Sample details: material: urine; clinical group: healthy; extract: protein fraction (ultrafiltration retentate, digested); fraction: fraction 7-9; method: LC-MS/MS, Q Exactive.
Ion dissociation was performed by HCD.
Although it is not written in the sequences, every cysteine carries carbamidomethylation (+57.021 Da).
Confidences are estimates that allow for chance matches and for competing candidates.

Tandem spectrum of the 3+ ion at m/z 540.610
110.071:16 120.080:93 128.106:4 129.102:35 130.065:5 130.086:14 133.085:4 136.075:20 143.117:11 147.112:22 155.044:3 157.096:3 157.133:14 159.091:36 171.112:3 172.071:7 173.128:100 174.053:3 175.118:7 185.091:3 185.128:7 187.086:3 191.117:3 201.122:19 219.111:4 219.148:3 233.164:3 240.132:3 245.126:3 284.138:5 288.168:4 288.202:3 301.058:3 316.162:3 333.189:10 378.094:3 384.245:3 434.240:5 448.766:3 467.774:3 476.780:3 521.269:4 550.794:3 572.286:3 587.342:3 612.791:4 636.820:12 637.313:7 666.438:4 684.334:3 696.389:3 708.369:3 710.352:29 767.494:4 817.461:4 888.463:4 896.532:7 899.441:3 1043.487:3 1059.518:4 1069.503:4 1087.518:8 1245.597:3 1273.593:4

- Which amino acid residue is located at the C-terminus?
  Lysine [K].

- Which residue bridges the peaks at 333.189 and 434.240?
  Gap: 101.051 | Match: threonine (T) | Residue mass: 101.048

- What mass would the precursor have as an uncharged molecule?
  The neutral mass is 1618.808 Da, from (m/z − 1.00728) × 3.

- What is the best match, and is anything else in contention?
  SLFGDRIFYSTWK - confident, 99%

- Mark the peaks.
  F immonium	120.080
y1-H2O	129.102
y1-NH3	130.086
Y immonium	136.075
y1	147.112
W immonium	159.091
a2	173.128
b2	201.122
y2-NH3	316.162
y2	333.189
y3	434.240
y4	521.269
y8++	550.794
y10++	636.820
y5	684.334
y11++	710.352

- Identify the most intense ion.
  It is a2 at m/z 173.128: the first 2 residues (SL), charge 1+, minus CO.

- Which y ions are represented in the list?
  y1, y2, y3, y4, y5, y8, y10 and y11.

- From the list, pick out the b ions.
  b2.